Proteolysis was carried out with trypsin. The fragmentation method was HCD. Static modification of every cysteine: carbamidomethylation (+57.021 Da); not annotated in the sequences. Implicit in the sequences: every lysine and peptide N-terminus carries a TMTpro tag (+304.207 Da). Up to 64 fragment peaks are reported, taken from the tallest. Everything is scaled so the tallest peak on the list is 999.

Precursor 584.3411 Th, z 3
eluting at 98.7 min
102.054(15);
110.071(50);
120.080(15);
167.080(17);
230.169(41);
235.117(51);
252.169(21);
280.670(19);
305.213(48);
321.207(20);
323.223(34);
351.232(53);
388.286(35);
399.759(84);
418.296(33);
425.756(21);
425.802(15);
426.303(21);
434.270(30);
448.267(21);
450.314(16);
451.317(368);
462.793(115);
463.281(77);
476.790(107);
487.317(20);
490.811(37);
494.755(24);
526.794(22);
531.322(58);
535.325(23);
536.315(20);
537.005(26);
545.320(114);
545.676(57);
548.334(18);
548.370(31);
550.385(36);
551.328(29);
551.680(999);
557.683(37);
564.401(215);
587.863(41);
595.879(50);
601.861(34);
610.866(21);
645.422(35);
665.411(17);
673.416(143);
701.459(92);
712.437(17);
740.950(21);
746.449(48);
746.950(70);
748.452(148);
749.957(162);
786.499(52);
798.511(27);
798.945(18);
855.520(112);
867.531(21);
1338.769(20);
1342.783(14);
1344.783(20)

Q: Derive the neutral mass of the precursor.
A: That works out to 1750.001 Da: (m/z − 1.00728) × 3.

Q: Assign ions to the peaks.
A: {"110.071": "immonium H", "235.117": "internal PH", "305.213": "whole tag", "351.232": "y3²⁺", "399.759": "y4²⁺", "434.270": "y5-H3PO4²⁺", "451.317": "y1", "463.281": "b2", "490.811": "y6-H3PO4²⁺", "545.320": "b8-H3PO4²⁺", "551.680": "precursor-H3PO4³⁺", "564.401": "y2", "595.879": "y8-H3PO4²⁺", "601.861": "b9-H3PO4²⁺", "645.422": "a4", "673.416": "b4", "701.459": "y3", "786.499": "b5", "798.511": "y4", "855.520": "b6-H3PO4", "867.531": "y5-H3PO4"}

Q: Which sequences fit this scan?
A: GTPLIS(ph)PHIK
Certainty: almost certain